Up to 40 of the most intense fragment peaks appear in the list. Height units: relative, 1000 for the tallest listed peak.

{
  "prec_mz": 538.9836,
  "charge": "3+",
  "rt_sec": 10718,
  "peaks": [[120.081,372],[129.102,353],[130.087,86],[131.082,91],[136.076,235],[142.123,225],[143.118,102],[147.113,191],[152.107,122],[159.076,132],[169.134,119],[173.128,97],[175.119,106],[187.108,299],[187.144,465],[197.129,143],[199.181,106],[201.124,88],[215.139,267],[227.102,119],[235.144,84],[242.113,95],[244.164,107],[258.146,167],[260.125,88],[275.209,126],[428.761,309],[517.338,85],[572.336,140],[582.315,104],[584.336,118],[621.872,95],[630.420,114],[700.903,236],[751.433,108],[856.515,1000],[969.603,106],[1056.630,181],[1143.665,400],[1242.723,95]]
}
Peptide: LTSAVSSLPELLEKK
Confidence: 0.99
Also possible: none found
Modifications: none
Theoretical neutral mass: 1613.9240 Da
Share of listed intensity explained: 77%
Cleavages seen: 11 of 14
From protein: Sec1 family domain-containing protein 1 (SCFD1, Q8WVM8)
Precursor neutral mass: 1613.929 Da
Peak annotations: {"147.113": "y1", "275.209": "y2", "517.338": "y4", "630.420": "y5", "856.515": "y7", "428.761": "y7++", "969.603": "y8", "1056.630": "y9", "1143.665": "y10", "572.336": "y10++", "1242.723": "y11", "621.872": "y11++", "700.903": "y13++", "751.433": "y14++", "215.139": "b2", "129.102": "y1-H2O", "130.087": "y1-NH3", "197.129": "b2-H2O", "187.144": "a2", "131.082": "int SA-CO", "159.076": "int SA", "173.128": "int SL-CO", "187.108": "int VS", "201.124": "int SL", "227.102": "int PE", "242.113": "int TSA-H2O", "258.146": "int EK", "260.125": "int TSA", "582.315": "int PELLE"}

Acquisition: The sample analysed here came from Homo sapiens. Recorded for this sample: strain: HCC1937; material: cells; extract: HLA class I bound peptides (immunoprecipitation); method: Q Exactive. For these spectra the fragmentation method was HCD.